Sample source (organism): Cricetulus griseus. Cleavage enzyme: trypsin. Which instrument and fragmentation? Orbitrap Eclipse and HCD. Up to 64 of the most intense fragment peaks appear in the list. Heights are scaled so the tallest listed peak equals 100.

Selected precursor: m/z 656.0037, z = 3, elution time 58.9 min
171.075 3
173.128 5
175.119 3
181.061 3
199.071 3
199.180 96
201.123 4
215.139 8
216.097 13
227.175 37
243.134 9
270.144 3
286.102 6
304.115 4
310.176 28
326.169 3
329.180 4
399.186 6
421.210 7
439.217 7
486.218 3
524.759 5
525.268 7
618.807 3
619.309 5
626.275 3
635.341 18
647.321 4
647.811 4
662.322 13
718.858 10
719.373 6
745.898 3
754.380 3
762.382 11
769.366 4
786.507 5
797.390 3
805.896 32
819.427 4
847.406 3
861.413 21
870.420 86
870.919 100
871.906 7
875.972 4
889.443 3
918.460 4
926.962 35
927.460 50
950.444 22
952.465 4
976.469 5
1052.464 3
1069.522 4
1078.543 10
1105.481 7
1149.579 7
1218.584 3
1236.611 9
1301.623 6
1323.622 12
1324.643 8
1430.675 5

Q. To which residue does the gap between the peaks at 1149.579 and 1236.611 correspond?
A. The distance between the peaks is 87.032, which fits the residue mass of serine (S), 87.032.

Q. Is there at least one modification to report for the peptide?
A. No modifications to list.

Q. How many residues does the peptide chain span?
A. 18 amino acid residues.

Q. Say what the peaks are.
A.
y2: 310.176
y3: 439.217
y5: 635.341
y8: 950.444
y9: 1078.543
y10: 1149.579
y11: 1236.611
y11(2+): 618.807
y12(2+): 662.322
y13(2+): 718.858
y14(2+): 762.382
y15(2+): 805.896
y16(2+): 870.420
y17(2+): 926.962
b2: 227.175
y3-18: 421.210
y11-18: 1218.584
y15-17(2+): 797.390
y16-18(2+): 861.413
a2: 199.180
internal SL-28: 173.128
internal SL: 201.123
internal LE-28: 215.139
internal LE: 243.134
internal ESS-18: 286.102
internal ESS: 304.115
internal EPV: 326.169
y11(2+)+i: 619.309
y16(2+)+i: 870.919
y17(2+)+i: 927.460

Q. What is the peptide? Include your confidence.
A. {"ILESSLSSAKGEEPVEYK": "99%"}

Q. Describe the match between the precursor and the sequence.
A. A theoretical m/z of 656.0054 puts the error at -2.5 ppm.

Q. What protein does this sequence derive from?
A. Integrin alpha-5 (Itga5, A0A061IJ01), residues 123 to 140.